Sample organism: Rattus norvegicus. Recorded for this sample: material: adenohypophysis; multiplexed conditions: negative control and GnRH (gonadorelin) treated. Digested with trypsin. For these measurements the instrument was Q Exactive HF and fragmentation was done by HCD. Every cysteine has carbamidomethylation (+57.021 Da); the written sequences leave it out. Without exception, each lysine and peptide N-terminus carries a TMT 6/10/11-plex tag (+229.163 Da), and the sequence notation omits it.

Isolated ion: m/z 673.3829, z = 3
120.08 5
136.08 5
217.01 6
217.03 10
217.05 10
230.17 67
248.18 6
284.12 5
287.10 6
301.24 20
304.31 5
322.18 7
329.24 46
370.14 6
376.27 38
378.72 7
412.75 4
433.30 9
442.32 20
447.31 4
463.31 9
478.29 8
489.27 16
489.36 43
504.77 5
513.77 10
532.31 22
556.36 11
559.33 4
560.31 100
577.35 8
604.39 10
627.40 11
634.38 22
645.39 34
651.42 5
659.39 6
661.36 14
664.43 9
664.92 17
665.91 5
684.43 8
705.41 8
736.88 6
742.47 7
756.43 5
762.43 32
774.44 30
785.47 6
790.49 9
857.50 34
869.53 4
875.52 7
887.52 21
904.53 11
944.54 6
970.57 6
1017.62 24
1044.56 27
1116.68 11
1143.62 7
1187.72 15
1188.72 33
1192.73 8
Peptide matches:
  LVGGAGTGSDVLGAGNSK [confident]
Mods: only the fixed ones
Molecular formula: C80[13C]8H150N22[15N]2O29
Calculated monoisotopic mass: 2017.1210 Da
Matched intensity: 32%
Order not fixed by the main ion series: L1-V2, G8-D10
Fragment ions:
- 230.17: intact tag
- 376.27: y1+
- 857.50: y7-H2O+
- 762.43: y6+
- 1044.56: b10+
- 634.38: y4+
- 442.32: b2+
- 556.36: b4+
- 627.40: b5+
- 463.31: y2+
- 705.41: y5+
- 577.35: y3+
- 684.43: b6+
- 875.52: y7+
- 1143.62: b11+
- 785.47: b7+
Apparently also in the isolation window: VINSVDIK/2 at m/z 673.43, with y2+ 489.36, y3+ 604.39, b5+ 742.47, y5+ 790.49, y6+ 904.53, b7+ 970.57, y7+ 1017.62